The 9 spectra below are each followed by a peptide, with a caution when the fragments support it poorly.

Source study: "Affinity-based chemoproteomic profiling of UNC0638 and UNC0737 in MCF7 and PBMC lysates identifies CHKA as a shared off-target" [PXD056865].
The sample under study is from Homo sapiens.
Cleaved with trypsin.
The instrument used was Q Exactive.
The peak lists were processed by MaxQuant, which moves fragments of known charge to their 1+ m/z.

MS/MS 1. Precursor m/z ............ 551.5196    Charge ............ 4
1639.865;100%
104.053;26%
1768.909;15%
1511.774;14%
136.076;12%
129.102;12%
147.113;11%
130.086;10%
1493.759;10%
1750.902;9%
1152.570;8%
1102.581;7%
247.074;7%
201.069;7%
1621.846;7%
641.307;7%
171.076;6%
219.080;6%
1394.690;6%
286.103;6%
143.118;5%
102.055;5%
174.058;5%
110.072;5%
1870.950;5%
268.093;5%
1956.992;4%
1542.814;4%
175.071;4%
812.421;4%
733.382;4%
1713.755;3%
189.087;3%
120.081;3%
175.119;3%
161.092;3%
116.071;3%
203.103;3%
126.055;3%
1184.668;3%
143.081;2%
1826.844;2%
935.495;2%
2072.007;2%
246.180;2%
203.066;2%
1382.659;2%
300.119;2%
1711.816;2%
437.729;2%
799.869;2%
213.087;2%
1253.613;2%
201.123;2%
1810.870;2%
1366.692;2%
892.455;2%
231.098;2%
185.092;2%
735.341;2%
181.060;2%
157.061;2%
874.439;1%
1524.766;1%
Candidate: MDSTEPAYSEK[Trimethyl]RYDEIVK
Confidence: speculative, 35%
Could also be: something else, fair, 65%
Observed mass: 2202.049 Da
Peak assignments:
ion	m/z
E immonium	102.055
M immonium	104.053
y1-H2O	129.102
y1-NH3	130.086
Y immonium	136.076
y1	147.113
internal-ST-CO	161.092
internal-ST-H2O	171.076
internal-DS-CO	175.071
internal-ST	189.087
internal-DS	203.066
internal-TE-CO	203.103
internal-TE-H2O	213.087
a2	219.080
internal-TE	231.098
y2	246.180
b2	247.074
y12	1542.814
y13-H2O	1621.846
y13	1639.865
y14-H2O	1750.902
y14	1768.909
y16	1956.992
y17	2072.007

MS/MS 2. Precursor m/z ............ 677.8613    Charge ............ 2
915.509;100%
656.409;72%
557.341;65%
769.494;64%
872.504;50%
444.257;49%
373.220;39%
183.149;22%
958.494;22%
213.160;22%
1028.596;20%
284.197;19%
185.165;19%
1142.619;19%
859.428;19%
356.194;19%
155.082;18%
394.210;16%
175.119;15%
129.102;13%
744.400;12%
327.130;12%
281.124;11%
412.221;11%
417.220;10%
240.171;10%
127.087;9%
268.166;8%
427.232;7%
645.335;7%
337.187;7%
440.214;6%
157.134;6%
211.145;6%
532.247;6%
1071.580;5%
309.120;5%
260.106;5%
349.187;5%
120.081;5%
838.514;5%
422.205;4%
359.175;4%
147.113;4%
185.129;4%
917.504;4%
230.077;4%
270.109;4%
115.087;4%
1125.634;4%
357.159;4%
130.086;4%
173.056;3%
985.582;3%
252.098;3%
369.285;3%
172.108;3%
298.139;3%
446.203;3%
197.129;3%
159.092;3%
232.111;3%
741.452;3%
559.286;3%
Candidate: GDGPIAVIVC[Carbamidomethyl]PTR
Confidence: firm, 99%
Molecular formula: C58H99N17O18S; Precursor error: +0.4 ppm; Observed mass: 1353.708 Da; Specificity: one end was not made by the enzyme
Peak assignments:
ion	m/z
b2	173.056
y1	175.119
b3	230.077
internal-GPI	268.166
internal-DGP	270.109
internal-IAV	284.197
b4-H2O	309.120
b4	327.130
y3-NH3	356.194
internal-VC[Carbamidomethyl]P	357.159
y3	373.220
a5	412.221
b5-H2O	422.205
b5	440.214
y8	915.509
y9	1028.596

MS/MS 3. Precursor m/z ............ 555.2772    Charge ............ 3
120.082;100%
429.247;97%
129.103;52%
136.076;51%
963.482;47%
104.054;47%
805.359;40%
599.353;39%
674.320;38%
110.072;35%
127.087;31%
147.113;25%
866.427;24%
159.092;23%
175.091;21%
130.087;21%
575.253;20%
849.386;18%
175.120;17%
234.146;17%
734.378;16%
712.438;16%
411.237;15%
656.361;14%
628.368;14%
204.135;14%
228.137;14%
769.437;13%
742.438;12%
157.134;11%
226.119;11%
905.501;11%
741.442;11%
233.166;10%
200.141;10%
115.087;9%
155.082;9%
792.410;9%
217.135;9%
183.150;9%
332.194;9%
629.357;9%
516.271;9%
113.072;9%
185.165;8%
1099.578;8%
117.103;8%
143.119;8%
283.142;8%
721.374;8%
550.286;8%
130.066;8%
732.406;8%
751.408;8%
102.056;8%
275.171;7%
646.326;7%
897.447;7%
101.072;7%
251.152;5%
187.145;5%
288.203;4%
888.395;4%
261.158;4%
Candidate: KDCEVVMM[Oxidation]IGLPGAGK
Confidence: firm, 98%
Molecular formula: C70H122N18O22S3; Precursor error: -2.7 ppm; Observed mass: 1662.810 Da
Peak assignments:
ion	m/z
E immonium	102.056
M immonium	104.054
y1-H2O	129.103
y1-NH3	130.087
y1	147.113
y2	204.135
b2-H2O	226.119
y3	275.171
internal-PGAG	283.142
y4	332.194
y5	429.247
b5	575.253
y7	599.353
a6	646.326
b6	674.320
y8	712.438
b7	805.359
b8-CH4SO	888.395

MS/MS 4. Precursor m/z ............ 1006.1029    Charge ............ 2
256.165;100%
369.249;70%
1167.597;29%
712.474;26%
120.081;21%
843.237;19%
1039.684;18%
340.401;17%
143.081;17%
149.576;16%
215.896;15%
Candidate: [Carbamyl]-VLLVGADNFTLLGKPLLGK
Confidence: tentative, 40%
Could also be: something else, tentative, 60%
Observed mass: 2010.191 Da
Peak assignments:
ion	m/z
F immonium	120.081
b1	143.081
b2	256.165
b3	369.249
y7	712.474
y10	1039.684

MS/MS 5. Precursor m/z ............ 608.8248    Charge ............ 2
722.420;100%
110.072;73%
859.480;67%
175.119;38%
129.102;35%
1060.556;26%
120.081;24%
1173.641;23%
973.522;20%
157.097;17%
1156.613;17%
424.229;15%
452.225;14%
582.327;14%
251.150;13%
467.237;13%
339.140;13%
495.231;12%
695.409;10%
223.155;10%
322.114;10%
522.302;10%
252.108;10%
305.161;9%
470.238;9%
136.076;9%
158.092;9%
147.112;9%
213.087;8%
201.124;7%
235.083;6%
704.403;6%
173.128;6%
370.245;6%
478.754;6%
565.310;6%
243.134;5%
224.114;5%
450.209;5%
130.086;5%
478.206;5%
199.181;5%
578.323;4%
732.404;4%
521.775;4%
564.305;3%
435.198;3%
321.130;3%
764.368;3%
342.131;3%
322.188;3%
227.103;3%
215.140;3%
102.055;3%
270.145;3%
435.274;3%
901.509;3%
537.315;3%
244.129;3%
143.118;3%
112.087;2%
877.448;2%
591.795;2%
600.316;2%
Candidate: [Carbamyl]-LSNHISSLFR
Confidence: good, 90%
Molecular formula: C53H85N17O16; Precursor error: -0.8 ppm; Observed mass: 1215.635 Da
Peak assignments:
ion	m/z
H immonium	110.072
R-NH3 immonium	112.087
F immonium	120.081
a1	129.102
b1	157.097
y1-NH3	158.092
internal-IS-CO	173.128
y1	175.119
internal-IS	201.124
internal-HI-CO	223.155
internal-NH-CO	224.114
b2	244.129
internal-HI	251.150
internal-NH	252.108
y2-NH3	305.161
internal-SNH-H2O	321.130
y2	322.188
internal-SNH	339.140
y3	435.274
internal-SNHI	452.225
a4	467.237
b4-NH3	478.206
y8-NH3²⁺	478.754
b4	495.231
b9²⁺	521.775
y4	522.302
precursor-NH3²⁺	600.316
y6-H2O	704.403
y6	722.420
b7-H2O	764.368
y7	859.480
b8-H2O	877.448
y8	973.522
y9	1060.556

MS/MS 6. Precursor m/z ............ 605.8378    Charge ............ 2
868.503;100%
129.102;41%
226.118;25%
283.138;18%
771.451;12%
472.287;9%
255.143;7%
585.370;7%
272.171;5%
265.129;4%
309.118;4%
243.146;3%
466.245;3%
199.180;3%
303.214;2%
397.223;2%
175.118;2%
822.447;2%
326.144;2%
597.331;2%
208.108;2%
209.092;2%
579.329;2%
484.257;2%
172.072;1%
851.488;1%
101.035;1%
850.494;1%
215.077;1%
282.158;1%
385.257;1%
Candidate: [Carbamyl]-GNKPWISLPR
Confidence: good, 90%
Molecular formula: C55H87N17O14; Precursor error: -0.7 ppm; Observed mass: 1209.661 Da
Peak assignments:
ion	m/z
b1	101.035
y1	175.118
b2	215.077
internal-NK	243.146
y2-NH3	255.143
y2	272.171
b3-NH3	326.144
y3	385.257
internal-PWI	397.223
y4	472.287
internal-PWIS	484.257
y5	585.370
y6	771.451
y7-H2O	850.494
y7	868.503

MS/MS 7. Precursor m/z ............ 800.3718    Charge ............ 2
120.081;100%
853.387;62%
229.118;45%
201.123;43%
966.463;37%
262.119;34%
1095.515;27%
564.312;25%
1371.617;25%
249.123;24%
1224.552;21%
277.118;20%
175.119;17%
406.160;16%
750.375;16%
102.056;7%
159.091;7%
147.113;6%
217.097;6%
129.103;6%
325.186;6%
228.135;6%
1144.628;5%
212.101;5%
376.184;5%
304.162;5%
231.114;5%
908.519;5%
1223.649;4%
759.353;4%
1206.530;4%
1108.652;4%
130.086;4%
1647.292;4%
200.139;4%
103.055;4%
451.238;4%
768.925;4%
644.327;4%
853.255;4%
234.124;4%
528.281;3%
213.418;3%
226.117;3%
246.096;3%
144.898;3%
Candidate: VEFEELCADLFER
Confidence: firm, 99%
Molecular formula: C71H106N16O24S; Precursor error: +0.2 ppm; Observed mass: 1598.729 Da
Peak assignments:
ion	m/z
E immonium	102.056
F immonium	120.081
y1	175.119
a2	201.123
b2	229.118
internal-EF-CO	249.123
internal-EF	277.118
y2	304.162
b3	376.184
internal-EFE	406.160
y4	564.312
y6	750.375
y7	853.387
y8	966.463
y9	1095.515
y10-H2O	1206.530
y10	1224.552
y11	1371.617

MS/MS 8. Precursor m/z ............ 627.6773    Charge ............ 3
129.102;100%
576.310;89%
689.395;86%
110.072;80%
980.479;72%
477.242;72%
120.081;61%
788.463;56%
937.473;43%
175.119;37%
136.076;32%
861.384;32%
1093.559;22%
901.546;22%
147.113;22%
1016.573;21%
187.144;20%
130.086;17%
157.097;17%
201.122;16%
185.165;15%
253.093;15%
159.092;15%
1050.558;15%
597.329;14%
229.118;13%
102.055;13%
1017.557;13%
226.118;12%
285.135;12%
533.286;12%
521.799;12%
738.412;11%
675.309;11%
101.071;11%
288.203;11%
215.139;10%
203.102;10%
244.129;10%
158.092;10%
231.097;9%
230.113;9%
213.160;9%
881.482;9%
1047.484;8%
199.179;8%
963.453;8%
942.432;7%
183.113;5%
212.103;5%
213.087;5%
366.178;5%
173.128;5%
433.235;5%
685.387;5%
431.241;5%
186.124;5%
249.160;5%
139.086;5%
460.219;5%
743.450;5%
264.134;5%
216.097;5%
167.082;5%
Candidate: [Carbamyl]-LDKSQIHDIVLVGGSTR
Confidence: tentative, 60%
Could also be: something else, tentative, 40%
Observed mass: 1880.010 Da
Peak assignments:
ion	m/z
Q immonium	101.071
H immonium	110.072
a1	129.102
b1	157.097
y1-NH3	158.092
y1	175.119
internal-IV-CO	185.165
internal-DI-CO	201.122
internal-IV	213.160
internal-SQ	216.097
internal-DI	229.118
b4²⁺	244.129
internal-HD	253.093
internal-IHD	366.178
b7²⁺	433.235
y5-NH3	460.219
y5	477.242
y6	576.310
y7	689.395
y8	788.463
y9	901.546
b8-NH3	963.453
b8	980.479
y10	1016.573
b9	1093.559

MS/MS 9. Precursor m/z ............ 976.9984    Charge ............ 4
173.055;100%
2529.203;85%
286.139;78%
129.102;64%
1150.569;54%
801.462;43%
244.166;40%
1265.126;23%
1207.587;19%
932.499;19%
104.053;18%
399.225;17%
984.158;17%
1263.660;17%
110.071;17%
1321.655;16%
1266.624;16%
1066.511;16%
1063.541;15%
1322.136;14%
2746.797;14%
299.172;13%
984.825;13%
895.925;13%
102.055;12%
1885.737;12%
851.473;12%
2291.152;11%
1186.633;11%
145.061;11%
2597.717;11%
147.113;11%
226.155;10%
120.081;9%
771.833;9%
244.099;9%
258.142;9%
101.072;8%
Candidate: [Carbamyl]-EIIQDVTLHDLDVANARPQGGQDILSMMGQLMKPK
Confidence: tentative, 40%
Could also be: something else, tentative, 60%
Observed mass: 3903.964 Da
Peak assignments:
ion	m/z
Q immonium	101.072
E immonium	102.055
M immonium	104.053
H immonium	110.071
y1-H2O	129.102
a1	145.061
y1	147.113
b1	173.055
y2-H2O	226.155
y2	244.166
a2	258.142
b2	286.139
internal-GQL	299.172
b3	399.225
y7	801.462
y8	932.499
y27³⁺	984.158
y9	1063.541
y10	1150.569
b10	1207.587
y11	1263.660
b23²⁺	1265.126
b24²⁺	1321.655
b23	2529.203